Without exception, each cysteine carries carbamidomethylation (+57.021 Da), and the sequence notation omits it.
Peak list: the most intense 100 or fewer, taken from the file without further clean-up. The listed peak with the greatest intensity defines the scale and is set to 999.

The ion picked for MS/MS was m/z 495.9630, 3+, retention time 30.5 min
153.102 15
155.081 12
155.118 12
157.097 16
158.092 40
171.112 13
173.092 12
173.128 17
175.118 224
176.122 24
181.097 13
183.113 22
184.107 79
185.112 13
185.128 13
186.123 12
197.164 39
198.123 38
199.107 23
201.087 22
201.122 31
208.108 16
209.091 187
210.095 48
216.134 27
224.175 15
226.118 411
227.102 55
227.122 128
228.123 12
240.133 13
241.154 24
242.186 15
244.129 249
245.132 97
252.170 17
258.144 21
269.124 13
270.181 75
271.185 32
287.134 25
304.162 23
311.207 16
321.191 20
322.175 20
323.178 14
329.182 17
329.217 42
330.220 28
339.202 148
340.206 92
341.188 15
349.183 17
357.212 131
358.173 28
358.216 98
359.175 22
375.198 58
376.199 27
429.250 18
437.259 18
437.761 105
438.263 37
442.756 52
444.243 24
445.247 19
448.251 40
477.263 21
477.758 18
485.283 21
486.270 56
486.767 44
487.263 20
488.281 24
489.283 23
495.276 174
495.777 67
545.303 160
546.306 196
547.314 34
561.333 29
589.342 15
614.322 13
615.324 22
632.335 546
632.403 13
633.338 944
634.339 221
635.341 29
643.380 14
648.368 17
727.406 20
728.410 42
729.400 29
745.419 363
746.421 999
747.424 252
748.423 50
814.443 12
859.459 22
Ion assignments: 175.118 [y1 +R]; 349.183 [y3 +SS]; 448.251 [y4 +V]; 561.333 [y5 +I]; 648.368 [y6 +S]; 745.419 [y7 +P]; 859.459 [y8 +N]; 643.380 [y12 2+]; 201.122 [b2 +LS]; 329.217 [b3 +K]; 158.092 [y1-NH3]; 727.406 [y7-H2O]; 183.113 [b2-H2O]; 311.207 [b3-H2O]; 173.128 [a2]; 176.122 [y1 M+1]
Interpretation: LSKIGKNPSIVSSR
How sure: firm, 99%
Mods: none
Elemental formula: C64H116N20O20
Monoisotopic mass: 1484.8675 Da
Precursor error: -0.2 ppm
Bonds covered: 9 of 13
Protein match: HCN channel protein (A0A0U2UTV7)
Stretches of unproven order: L1-S2, I4-K6

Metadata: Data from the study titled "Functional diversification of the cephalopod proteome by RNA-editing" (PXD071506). Species in the dataset: Homo sapiens and Doryteuthis pealeii. Cleaved with trypsin. Note that the data were acquired on Orbitrap Exploris 480 with HCD fragmentation.